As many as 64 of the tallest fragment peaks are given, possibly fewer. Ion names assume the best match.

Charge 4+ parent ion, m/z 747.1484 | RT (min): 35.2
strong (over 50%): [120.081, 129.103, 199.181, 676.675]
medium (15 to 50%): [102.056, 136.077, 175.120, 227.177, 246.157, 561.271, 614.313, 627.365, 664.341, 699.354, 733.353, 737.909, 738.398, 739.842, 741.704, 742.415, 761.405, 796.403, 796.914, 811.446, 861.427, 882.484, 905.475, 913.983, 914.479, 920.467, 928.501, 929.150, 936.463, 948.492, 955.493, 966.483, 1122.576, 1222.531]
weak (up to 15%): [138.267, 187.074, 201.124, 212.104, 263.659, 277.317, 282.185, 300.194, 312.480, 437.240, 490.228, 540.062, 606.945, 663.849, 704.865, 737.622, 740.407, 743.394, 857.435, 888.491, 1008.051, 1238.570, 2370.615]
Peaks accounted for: [(175.120, "y(1)+ +R"), (246.157, "y(2)+ +A"), (490.228, "y(4)+ +ED"), (561.271, "y(5)+ +A"), (733.353, "y(7)+ +TA"), (1238.570, "y(12)+"), (936.463, "y(18)++"), (1122.576, "y(21)++ +MKI"), (920.467, "y(26)+++"), (227.177, "b(2)+ +II"), (740.407, "b(14)-H2O++"), (199.181, "a(2)+"), (102.056, "Imm-E"), (120.081, "Imm-F")]
Candidate: IITTEAIMKIPSAQHLAFSAETAAEDAR
Chance of being right: 90%
Mods: none | Molecular formula: C130H213N35O43S | Monoisotopic mass: 2984.5277 Da | Error: +12.3 ppm | Explained intensity: 28% | Cleavages seen: 9 of 27 | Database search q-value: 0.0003 | Taxon: Acididesulfobacillus acetoxydans | Stretches of unproven order: T3-I7, M8-I10, P11-L16, A17-E21, T22-A23, E25-D26

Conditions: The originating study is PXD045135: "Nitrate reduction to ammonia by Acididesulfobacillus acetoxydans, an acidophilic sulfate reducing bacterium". The sample was taken from Acididesulfobacillus acetoxydans. Recorded for this sample: strain: DSM 29876; material: cells; medium: anoxic basal medium with glycerol and yeast extract; time: mid-exponential phase; treatment: nitrate as electron acceptor (20 mM nitrate). Protease used: trypsin. Instrument and fragmentation method: Orbitrap Exploris 480, HCD.